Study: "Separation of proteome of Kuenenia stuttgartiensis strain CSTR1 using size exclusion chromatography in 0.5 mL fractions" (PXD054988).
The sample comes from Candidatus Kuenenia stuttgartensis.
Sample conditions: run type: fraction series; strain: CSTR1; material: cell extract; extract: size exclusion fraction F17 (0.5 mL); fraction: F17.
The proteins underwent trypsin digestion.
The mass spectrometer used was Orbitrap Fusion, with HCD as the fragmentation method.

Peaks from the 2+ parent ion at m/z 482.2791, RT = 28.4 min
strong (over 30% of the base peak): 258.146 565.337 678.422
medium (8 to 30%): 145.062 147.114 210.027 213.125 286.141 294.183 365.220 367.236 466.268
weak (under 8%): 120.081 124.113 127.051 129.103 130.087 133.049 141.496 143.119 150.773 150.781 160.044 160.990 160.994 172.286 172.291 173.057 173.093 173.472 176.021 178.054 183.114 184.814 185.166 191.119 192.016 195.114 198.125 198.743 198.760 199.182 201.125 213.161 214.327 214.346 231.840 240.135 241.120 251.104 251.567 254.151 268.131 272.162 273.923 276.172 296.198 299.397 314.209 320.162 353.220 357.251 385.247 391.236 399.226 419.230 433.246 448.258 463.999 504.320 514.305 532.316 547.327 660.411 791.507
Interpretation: (cam)-DLLVTAFK [85%] or D(cam)LLVTAFK [5%]
The doubt is over which residue is modified.
PTMs: carbamidomethylation on the N-terminus
Chemical formula: C45H74N10O13
Precursor error: -0.0 ppm
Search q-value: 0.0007
Protein: LL-diaminopimelate aminotransferase (dapC, Q1Q3U7)
Location: 300-307
Measured neutral mass: 962.544 Da
Order not shown by the fragments: none
Assignments (first sequence): y1+ 147.114; y2+ 294.183; y3+ 365.220; y4+ 466.268; y5+ 565.337; y6+ 678.422; y7+ 791.507; b1+ 173.057; b2+ 286.141; b3+ 399.226; y1-H2O+ 129.103; y1-NH3+ 130.087; y2-H2O+ 276.172; y4-H2O+ 448.258; y5-H2O+ 547.327; y6-H2O+ 660.411; b2-H2O+ 268.131; a1+ 145.062; a2+ 258.146; int TA 173.093; int VT-H2O 183.114; int LV-CO 185.166; int VT 201.125; int LV 213.161; int VTA-H2O 254.151; int VTA 272.162; int LVT-H2O 296.198; int LVT 314.209; int TAF 320.162; int LVTA 385.247; int VTAF 419.230; immonium F 120.081